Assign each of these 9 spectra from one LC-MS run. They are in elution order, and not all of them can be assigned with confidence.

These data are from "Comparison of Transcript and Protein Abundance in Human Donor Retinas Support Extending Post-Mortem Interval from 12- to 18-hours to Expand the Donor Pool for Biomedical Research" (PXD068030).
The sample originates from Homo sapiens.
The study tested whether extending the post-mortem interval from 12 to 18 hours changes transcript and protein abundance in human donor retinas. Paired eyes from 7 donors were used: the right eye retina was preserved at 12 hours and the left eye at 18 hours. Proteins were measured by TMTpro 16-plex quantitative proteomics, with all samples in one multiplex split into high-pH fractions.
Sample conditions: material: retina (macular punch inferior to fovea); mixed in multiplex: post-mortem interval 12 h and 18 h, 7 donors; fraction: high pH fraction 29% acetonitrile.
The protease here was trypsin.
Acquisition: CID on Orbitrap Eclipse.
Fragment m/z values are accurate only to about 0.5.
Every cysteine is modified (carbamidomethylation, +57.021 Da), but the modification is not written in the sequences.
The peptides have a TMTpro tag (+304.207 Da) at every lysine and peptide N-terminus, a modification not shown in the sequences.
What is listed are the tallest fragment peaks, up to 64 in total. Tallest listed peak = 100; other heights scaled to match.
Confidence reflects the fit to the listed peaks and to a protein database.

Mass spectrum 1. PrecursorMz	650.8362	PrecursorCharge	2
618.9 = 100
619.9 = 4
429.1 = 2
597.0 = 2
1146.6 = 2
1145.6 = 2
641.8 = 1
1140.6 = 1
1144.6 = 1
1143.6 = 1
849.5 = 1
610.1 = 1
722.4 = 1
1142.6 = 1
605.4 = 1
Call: M[+15.9949]FGGPGTASR, 60%
Assignments: none

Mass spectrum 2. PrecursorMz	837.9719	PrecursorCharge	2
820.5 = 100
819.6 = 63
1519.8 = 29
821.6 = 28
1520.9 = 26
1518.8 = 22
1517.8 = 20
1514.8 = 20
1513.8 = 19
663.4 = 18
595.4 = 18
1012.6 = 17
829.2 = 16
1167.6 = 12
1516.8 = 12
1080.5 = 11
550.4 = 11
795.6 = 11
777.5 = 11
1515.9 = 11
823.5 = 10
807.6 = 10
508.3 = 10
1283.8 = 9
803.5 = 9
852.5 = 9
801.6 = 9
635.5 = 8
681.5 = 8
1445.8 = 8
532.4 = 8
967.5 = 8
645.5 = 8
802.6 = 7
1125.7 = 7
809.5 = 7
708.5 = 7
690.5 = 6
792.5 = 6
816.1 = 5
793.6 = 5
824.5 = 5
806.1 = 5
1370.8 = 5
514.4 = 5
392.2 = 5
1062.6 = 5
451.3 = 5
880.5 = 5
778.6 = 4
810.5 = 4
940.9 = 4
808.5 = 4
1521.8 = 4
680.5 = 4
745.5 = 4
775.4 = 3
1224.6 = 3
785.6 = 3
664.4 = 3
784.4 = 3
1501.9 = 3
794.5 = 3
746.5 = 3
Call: SGTLCGSLSGK, 99%
Specificity: one end was not made by the enzyme
Assignments: 392.2 (b1), 451.3 (y1), 508.3 (y2), 532.4 (b3-H2O), 550.4 (b3), 595.4 (y3), 635.5 (a4), 645.5 (b4-H2O), 663.4 (b4), 664.4 (b4 13C), 690.5 (y4-H2O), 708.5 (y4), 777.5 (y5-H2O), 795.6 (y5), 823.5 (b5), 824.5 (b5 13C), 829.2 (parent-H2O^2), 852.5 (y6), 880.5 (b6), 967.5 (b7), 1012.6 (y7), 1062.6 (b8-H2O), 1080.5 (b8), 1125.7 (y8), 1167.6 (b9), 1224.6 (b10), 1283.8 (y10)

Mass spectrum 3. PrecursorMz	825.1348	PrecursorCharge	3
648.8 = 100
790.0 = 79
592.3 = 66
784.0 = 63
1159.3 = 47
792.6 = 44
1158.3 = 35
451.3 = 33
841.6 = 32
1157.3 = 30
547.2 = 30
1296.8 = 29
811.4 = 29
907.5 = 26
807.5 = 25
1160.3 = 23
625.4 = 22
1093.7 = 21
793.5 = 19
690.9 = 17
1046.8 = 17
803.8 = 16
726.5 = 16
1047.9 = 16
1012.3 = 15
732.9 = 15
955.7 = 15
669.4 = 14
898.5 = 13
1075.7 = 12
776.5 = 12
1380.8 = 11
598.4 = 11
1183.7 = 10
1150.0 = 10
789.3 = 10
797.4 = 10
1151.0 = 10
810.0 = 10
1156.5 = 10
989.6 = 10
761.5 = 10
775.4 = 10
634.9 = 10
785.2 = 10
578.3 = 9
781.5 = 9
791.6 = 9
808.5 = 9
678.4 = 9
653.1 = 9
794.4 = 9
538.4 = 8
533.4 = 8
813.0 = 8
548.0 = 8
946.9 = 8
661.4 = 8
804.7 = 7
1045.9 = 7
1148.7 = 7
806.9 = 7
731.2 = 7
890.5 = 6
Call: KGEGLPNFDN[+0.9840]NNIK, 85% or KGEGLPNFDNN[+0.9840]NIK, 15%
Same sequence; the site is what is uncertain.
Assignments, taking the likeliest candidate: 451.3 (y1), 653.1 (b7^2), 661.4 (y3-NH3), 678.4 (y3), 690.9 (y9^2), 726.5 (b8^2), 784.0 (b9^2), 792.6 (y4), 793.5 (y4 13C), 841.6 (b10^2), 890.5 (y5-NH3), 898.5 (b11^2), 907.5 (y5), 955.7 (b12^2), 1012.3 (b13^2), 1075.7 (b5-H2O), 1093.7 (b5), 1380.8 (y9)

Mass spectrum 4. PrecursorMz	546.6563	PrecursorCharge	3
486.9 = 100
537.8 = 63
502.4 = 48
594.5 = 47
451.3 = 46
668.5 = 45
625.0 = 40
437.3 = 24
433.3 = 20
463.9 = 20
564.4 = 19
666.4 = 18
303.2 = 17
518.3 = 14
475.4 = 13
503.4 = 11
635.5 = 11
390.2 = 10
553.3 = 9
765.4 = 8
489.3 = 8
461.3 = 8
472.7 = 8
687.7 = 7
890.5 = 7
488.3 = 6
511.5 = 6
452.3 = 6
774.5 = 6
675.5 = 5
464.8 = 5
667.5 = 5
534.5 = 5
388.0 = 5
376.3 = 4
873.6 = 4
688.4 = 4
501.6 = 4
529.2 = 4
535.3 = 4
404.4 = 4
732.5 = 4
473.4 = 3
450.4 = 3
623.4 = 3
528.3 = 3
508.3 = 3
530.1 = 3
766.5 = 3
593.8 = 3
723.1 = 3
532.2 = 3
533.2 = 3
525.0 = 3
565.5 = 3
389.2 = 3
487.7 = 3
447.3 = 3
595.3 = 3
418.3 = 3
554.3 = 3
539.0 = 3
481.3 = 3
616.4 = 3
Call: AVLGEVVLYSGAR, 90%
Assignments: 303.2 (y3), 376.3 (b1), 390.2 (y4), 437.3 (b6^2), 447.3 (a2), 475.4 (b2), 486.9 (b7^2), 553.3 (y5), 554.3 (y5 13C), 625.0 (b9^2), 666.4 (y6), 667.5 (y6 13C), 668.5 (b10^2), 765.4 (y7), 766.5 (y7 13C), 774.5 (b5), 873.6 (b6)

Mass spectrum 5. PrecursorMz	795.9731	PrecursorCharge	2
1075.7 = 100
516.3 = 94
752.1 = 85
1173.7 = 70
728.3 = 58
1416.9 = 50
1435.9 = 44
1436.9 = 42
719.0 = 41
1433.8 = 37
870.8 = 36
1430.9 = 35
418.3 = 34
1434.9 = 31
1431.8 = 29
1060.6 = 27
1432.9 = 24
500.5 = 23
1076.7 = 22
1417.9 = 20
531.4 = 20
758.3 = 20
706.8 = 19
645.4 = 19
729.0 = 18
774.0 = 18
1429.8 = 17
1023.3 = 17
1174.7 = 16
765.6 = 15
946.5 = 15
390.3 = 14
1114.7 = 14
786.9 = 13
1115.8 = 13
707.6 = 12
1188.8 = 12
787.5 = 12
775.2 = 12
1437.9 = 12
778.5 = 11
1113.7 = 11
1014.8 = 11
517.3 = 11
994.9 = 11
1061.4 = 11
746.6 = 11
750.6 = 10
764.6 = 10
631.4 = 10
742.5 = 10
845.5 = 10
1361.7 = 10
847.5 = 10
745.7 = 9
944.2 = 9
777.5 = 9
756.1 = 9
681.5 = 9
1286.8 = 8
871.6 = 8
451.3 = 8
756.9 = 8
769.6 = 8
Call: ILNTTLDLLDR, 99%
Specificity: one end was not made by the enzyme
Assignments: 390.3 (a1), 418.3 (b1), 516.3 (y4), 517.3 (y4 13C), 531.4 (b2), 631.4 (y5), 645.4 (b3), 746.6 (b4), 786.9 (parent-H2O^2), 845.5 (y7), 847.5 (b5), 946.5 (y8), 1060.6 (y9), 1061.4 (y9 13C), 1075.7 (b7), 1076.7 (b7 13C), 1173.7 (y10), 1174.7 (y10 13C), 1188.8 (b8), 1416.9 (b10), 1417.9 (b10 13C)

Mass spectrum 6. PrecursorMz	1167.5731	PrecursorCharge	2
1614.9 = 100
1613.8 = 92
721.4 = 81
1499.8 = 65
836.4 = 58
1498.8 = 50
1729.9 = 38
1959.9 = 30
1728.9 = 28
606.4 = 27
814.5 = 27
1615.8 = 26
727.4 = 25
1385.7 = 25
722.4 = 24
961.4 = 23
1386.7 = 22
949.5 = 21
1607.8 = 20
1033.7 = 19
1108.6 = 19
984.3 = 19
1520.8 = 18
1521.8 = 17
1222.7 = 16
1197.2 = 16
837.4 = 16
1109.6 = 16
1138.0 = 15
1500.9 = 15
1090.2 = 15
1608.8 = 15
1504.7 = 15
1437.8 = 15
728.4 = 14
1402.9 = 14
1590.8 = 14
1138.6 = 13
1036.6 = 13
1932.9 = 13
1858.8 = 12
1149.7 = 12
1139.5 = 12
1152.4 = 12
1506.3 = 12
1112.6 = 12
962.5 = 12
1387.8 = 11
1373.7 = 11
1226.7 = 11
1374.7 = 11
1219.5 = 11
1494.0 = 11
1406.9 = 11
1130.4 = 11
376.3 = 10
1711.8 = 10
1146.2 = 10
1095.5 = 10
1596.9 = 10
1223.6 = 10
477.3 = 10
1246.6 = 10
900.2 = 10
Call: ATEN[+0.9840]DIYNFFSPLNPMR, 99%
Assignments: 376.3 (b1), 477.3 (b2), 606.4 (b3), 721.4 (b4), 722.4 (b4 13C), 727.4 (y6), 728.4 (y6 13C), 814.5 (y7), 836.4 (b5), 837.4 (b5 13C), 949.5 (b6), 961.4 (y8), 962.5 (y8 13C), 1095.5 (b7-NH3), 1108.6 (y9), 1109.6 (y9 13C), 1112.6 (b7), 1222.7 (y10), 1223.6 (y10 13C), 1226.7 (b8), 1373.7 (b9), 1374.7 (b9 13C), 1385.7 (y11), 1386.7 (y11 13C), 1498.8 (y12), 1520.8 (b10), 1521.8 (b10 13C), 1590.8 (b11-NH3), 1607.8 (b11), 1608.8 (b11 13C), 1613.8 (y13), 1614.9 (y13 13C), 1711.8 (y14-NH3), 1728.9 (y14)

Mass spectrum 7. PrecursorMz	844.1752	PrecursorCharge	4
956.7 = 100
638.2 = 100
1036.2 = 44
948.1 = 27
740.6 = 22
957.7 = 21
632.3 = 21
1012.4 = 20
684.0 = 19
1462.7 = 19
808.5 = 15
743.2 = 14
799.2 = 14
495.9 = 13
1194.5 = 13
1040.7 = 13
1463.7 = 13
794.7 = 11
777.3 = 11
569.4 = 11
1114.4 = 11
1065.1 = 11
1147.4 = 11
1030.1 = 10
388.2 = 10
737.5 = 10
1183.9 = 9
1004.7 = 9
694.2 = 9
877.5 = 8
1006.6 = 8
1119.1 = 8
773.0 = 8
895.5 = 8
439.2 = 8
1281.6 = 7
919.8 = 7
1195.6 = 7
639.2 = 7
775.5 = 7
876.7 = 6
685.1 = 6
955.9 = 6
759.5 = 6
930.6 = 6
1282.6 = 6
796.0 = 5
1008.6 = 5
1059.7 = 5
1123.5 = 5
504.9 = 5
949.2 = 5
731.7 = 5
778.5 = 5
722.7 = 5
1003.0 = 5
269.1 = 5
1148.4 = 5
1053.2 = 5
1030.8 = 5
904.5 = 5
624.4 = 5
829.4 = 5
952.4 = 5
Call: GDFLASLENDIKPAFGTNQEDYASY, 99%
Specificity: one end was not made by the enzyme
Assignments: 269.1 (y2), 569.4 (b8^2), 624.4 (b3), 684.0 (b10^2), 737.5 (b4), 740.6 (b11^2), 808.5 (b5), 877.5 (b6-H2O), 895.5 (b6), 956.7 (b12^2), 1004.7 (y15^2), 1008.6 (b7), 1040.7 (b14^2), 1053.2 (y16-H2O^2), 1114.4 (b15^2), 1119.1 (y17^2), 1147.4 (y10), 1148.4 (y10 13C), 1183.9 (y18^2), 1462.7 (y13), 1463.7 (y13 13C)

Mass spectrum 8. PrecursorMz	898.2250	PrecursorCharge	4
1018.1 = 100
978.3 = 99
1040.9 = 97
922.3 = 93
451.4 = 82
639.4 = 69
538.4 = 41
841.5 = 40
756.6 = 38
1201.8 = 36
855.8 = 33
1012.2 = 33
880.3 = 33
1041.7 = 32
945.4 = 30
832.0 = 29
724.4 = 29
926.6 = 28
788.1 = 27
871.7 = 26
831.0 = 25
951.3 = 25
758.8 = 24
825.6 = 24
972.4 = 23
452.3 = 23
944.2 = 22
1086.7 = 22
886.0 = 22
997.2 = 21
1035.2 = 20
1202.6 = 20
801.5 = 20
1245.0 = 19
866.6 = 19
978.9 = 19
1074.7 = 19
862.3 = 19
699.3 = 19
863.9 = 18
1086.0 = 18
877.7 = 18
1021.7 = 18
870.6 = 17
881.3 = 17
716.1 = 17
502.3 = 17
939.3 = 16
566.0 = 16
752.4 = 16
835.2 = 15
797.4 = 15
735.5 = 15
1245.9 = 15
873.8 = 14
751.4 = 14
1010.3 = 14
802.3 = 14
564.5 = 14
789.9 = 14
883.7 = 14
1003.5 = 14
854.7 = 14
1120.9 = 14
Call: SSSPAPADIAQTVQEDLRTFSWASVTSK isolated at M+2, 20% or SSSPAPADIAQ[+0.9840]TVQEDLRTFSWASVTSK isolated at M+1, 15% or SSSPAPADIAQTVQ[+0.9840]EDLRTFSWASVTSK isolated at M+1, 10%
The 1 Da shift has two readings: isotope or deamidation.
Assignments, taking the likeliest candidate: 451.4 (y1), 452.3 (y1 13C), 538.4 (y2), 639.4 (y3), 825.6 (y5), 1086.0 (b18^2)

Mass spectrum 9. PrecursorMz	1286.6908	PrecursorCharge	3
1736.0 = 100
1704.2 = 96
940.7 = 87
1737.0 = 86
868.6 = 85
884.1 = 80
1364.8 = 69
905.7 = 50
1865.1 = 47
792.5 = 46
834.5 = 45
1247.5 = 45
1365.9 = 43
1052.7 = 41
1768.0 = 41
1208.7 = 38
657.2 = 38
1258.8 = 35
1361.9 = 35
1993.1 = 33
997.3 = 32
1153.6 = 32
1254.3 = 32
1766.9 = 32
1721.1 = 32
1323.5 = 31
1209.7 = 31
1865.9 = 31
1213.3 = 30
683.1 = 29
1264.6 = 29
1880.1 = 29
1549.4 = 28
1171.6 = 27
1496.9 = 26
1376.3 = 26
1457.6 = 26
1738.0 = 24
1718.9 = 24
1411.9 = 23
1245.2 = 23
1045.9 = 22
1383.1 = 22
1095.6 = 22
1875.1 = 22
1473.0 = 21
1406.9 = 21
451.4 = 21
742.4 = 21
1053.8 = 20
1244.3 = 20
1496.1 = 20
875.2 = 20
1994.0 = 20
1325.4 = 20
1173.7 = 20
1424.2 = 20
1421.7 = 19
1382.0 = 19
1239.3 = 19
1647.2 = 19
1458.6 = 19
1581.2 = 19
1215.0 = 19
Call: TSLLDNM[+15.9949]IGVGDMVLLEPLNEETFINNLK isolated at M+1, 95%
Assignments: 451.4 (y1), 683.1 (b10^2), 792.5 (y4), 834.5 (b5), 868.6 (y12^2), 875.2 (b14-H2O^2), 884.1 (b14^2), 905.7 (y5), 940.7 (b15^2), 997.3 (b16^2), 1045.9 (y15^2), 1052.7 (y6), 1053.8 (y6 13C), 1095.6 (b7 or y16^2), 1153.6 (y7), 1208.7 (b8), 1209.7 (b8 13C), 1247.5 (y19^2), 1325.4 (y21^2), 1364.8 (b10), 1365.9 (b10 13C), 1382.0 (y22^2), 1411.9 (y9), 1421.7 (b11), 1647.2 (b27^2), 1704.2 (b28^2), 1718.9 (y12-NH3), 1736.0 (y12), 1737.0 (y12 13C), 1766.9 (b14), 1768.0 (b14 13C), 1865.1 (y13), 1865.9 (y13 13C), 1880.1 (b15), 1993.1 (b16), 1994.0 (b16 13C)